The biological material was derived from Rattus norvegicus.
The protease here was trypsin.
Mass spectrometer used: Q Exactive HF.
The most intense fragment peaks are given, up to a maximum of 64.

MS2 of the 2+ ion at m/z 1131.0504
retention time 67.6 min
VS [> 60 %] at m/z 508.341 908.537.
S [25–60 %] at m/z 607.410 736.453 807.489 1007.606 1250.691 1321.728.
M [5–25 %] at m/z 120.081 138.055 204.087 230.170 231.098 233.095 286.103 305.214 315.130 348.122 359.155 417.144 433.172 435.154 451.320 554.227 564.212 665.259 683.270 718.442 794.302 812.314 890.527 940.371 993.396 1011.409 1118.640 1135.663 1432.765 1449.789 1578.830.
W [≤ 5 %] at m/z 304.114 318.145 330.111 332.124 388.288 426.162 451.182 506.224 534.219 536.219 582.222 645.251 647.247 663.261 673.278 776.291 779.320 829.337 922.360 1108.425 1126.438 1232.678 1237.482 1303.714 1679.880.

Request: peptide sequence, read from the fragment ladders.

The precursor m/z of 1131.0504 at charge 2+ translates to a neutral mass of 2260.086 Da.

Stepping through the y ions from the C-terminus, beginning from water plus a proton (19.018):
y1 451.320: +432.302 = K(+304.21)
y2 508.341: +57.021 = G
y3 607.410: +99.069 = V
y4 736.453: +129.043 = E
y5 807.489: +71.036 = A
y6 908.537: +101.048 = T
y7 1007.606: +99.069 = V
y8 1135.663: +128.057 = Q
y9 1250.691: +115.028 = D
y10 1321.728: +71.037 = A
y11 1449.789: +128.061 = Q
y12 1578.830: +129.041 = E
y13 1679.880: +101.050 = T
What remains between the final y ion and the whole peptide (MH+)? 581.21 = an unassigned stretch

For the b series, read from the N-terminus and start from a proton (1.007):
b2 233.095: +232.088 = a gap, perhaps M + T
b3 348.122: +115.027 = D
b4 435.154: +87.032 = S
b5 582.222: +147.068 = F
b6 683.270: +101.048 = T
b7 812.314: +129.044 = E
b8 940.371: +128.057 = Q
b9 1011.409: +71.038 = A
b10 1126.438: +115.029 = D

Together the steps give [232.088 Da]DSFTEQADQVTAEVGK(tmtpro), with each open stretch written as its mass.

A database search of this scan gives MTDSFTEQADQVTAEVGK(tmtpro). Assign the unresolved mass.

The gap of 232.088 is MT, calculated 232.088.
Calculated mass 2260.085 Da; observed 2260.086 Da.

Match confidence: almost certain
Assigned peaks: Imm-F 120.081, int(TE) 231.098, b2 233.095, int(TDS-H2O) 286.103, int(TDS) 304.114, tag ion 305.214, int(QAD) 315.130, b3-H2O 330.111, b3 348.122, int(TEQ) 359.155, b4-H2O 417.144, b4 435.154, int(TDSF) 451.182, y1 451.320, int(FTEQ) 506.224, y2 508.341, a5 554.227, b5-H2O 564.212, b5 582.222, y3 607.410, b6-H2O 665.259, b6 683.270, y4-H2O 718.442, y4 736.453, b7-H2O 794.302, y5 807.489, b7 812.314, y6-H2O 890.527, y6 908.537, b8-H2O 922.360, b8 940.371, b9-H2O 993.396, y7 1007.606, b9 1011.409, b10-H2O 1108.425, y8-NH3 1118.640, b10 1126.438, y8 1135.663, y9-H2O 1232.678, y9 1250.691, y10-H2O 1303.714, y10 1321.728, y11-NH3 1432.765, y11 1449.789, y12 1578.830, y13 1679.880